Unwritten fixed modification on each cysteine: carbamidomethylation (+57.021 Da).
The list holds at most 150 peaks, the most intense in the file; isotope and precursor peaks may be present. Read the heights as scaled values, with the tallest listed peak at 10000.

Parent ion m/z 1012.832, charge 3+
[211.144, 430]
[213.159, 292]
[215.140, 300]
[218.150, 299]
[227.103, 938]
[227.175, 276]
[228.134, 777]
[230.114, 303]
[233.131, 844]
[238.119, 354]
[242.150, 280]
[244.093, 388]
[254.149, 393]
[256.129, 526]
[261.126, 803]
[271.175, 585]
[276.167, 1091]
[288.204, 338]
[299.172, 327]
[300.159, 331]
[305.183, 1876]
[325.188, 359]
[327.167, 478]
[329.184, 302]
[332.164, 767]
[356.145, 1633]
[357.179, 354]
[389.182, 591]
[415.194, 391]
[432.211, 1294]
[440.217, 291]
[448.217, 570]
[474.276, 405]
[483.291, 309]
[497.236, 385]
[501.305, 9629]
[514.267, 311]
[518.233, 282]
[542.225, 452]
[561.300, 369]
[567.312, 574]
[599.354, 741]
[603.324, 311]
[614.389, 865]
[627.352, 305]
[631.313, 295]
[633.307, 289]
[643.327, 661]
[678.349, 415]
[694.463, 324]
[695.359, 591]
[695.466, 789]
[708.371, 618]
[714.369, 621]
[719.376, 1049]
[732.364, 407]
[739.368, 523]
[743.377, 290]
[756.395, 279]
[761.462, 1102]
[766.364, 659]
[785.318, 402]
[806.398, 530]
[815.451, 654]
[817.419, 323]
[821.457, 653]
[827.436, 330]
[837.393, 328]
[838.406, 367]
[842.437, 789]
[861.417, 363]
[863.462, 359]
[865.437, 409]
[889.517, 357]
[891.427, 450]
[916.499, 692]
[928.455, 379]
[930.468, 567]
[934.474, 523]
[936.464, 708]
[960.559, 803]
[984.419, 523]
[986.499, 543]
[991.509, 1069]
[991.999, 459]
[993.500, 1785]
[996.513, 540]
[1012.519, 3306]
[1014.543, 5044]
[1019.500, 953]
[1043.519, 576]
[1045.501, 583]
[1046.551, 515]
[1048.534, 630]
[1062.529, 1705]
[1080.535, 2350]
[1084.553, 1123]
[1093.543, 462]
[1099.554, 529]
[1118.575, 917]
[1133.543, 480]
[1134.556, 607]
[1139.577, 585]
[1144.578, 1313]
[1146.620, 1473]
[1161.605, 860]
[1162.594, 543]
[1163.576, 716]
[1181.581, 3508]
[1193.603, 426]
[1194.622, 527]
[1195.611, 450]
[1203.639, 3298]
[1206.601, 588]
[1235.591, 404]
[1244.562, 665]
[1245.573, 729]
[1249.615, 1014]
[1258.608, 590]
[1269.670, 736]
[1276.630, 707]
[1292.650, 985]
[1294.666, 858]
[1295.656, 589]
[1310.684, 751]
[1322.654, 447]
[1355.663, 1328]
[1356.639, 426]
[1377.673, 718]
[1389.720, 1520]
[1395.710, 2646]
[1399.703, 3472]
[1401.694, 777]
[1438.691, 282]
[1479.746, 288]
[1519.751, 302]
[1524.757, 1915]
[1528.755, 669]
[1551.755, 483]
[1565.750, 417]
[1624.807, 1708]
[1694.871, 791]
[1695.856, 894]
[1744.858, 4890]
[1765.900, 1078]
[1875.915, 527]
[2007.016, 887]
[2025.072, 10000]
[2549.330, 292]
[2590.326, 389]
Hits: {"VK[Carbamyl]NELSQYGVMPEEWGGEAQFIPVSAK": "70%", "[Carbamyl]-VKNELSQYGVMPEEWGGEAQFIPVSAK": "15%"}
From protein: Translation initiation factor IF-2 (infB, Q9ZF25)
Location: 517-543
Protein's organism: Enterobacter cloacae
Precursor neutral mass: 3035.474 Da
Annotated peaks, taking the likeliest candidate: 218.150 y2; 242.150 y5-H2O^2+; 244.093 int(GGE); 254.149 b2-NH3; 271.175 b2; 305.183 y3; 329.184 int(LSQ); 356.145 int(PEE); 357.179 int(NEL); 415.194 int(K[Carbamyl]NE); 448.217 int(QYGV); 483.291 y5-H2O; 497.236 b4-NH3; 501.305 y5; 514.267 b4; 542.225 int(PEEW); 599.354 a5; 614.389 y6; 627.352 b5; 695.359 b12^2+; 714.369 b6; 761.462 y7; 842.437 b7; 889.517 y8; 960.559 y9; 1045.501 b9-NH3; 1062.529 b9; 1144.578 b10-NH3; 1146.620 y11; 1161.605 b10; 1203.639 y12; 1292.650 b11; 1389.720 y13; 1744.858 y16; 1875.915 y17

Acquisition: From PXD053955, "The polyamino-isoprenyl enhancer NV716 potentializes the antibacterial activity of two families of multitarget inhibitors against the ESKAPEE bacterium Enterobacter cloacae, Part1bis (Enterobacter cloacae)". Source organism: Enterobacter cloacae. The sample: strain: ATCC 23355; material: cell lysate; extract: streptavidin enrichment of click-labelled proteins. Proteolysis: trypsin. Acquired on Q Exactive Plus. Where isotope peaks gave a fragment's charge, it was converted to its singly charged m/z.